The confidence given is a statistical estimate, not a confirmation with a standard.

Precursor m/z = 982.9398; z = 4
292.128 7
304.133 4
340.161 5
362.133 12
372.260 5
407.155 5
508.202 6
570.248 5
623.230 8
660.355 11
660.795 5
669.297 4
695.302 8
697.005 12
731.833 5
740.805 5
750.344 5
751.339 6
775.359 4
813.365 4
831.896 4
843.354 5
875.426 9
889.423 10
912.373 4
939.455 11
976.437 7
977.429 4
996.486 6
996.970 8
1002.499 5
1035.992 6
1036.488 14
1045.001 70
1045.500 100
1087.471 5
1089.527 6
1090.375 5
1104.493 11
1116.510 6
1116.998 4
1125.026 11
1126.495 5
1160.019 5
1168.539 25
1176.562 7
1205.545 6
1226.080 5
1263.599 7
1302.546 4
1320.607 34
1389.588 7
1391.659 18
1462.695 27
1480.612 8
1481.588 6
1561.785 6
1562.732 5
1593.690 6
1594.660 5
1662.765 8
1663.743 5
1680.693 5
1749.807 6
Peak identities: 372.260: y3; 660.355: y6; 889.423: y8; 1002.499: y9; 1089.527: y10; 1176.562: y11; 1263.599: y12; 1320.607: y13; 1391.659: y14; 1462.695: y15; 1561.785: y16; 831.896: y17^2; 875.426: y18^2; 939.455: y20^2; 996.486: y21^2; 1045.001: y22^2; 697.005: y22^3; 1125.026: y23^2; 750.344: y23^3; 1168.539: y24^2; 508.202: b4; 623.230: b5; 751.339: b6; 976.437: b8; 1104.493: b9; 1205.545: b10; 660.795: b11^2; 1480.612: b12; 740.805: b12^2; 1593.690: b13; 1680.693: b14; 1035.992: y22-H2O^2; 1036.488: y22-NH3^2; 1116.510: y23-NH3^2; 1160.019: y24-NH3^2; 362.133: b3-H2O; 1087.471: b9-NH3; 1302.546: b11-H2O; 912.373: b15-NH3^2; 292.128: internal-YQ; 340.161: internal-PNGA; 407.155: internal-YQD; 570.248: internal-PQQTD; 1045.500: y22^2+i
Likeliest peptide: DTYQDKPQQTDC[Carbamidomethyl]ISC[Carbamidomethyl]PNGASTVAAGSSSLNDC[Carbamidomethyl]GAKPK
Conf.: 99%
Modified residues: carbamidomethylation on C12, carbamidomethylation on C15 and carbamidomethylation on C32
Calculated mass: 3927.7309 Da
Bond coverage: 26 of 36
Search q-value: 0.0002
Measured neutral mass: 3927.730 Da

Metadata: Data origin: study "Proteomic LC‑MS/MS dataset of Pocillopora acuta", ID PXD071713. The sample was prepared from Pocillopora acuta. Protein cleavage by trypsin. Note that the data were acquired on Q Exactive HF with HCD fragmentation.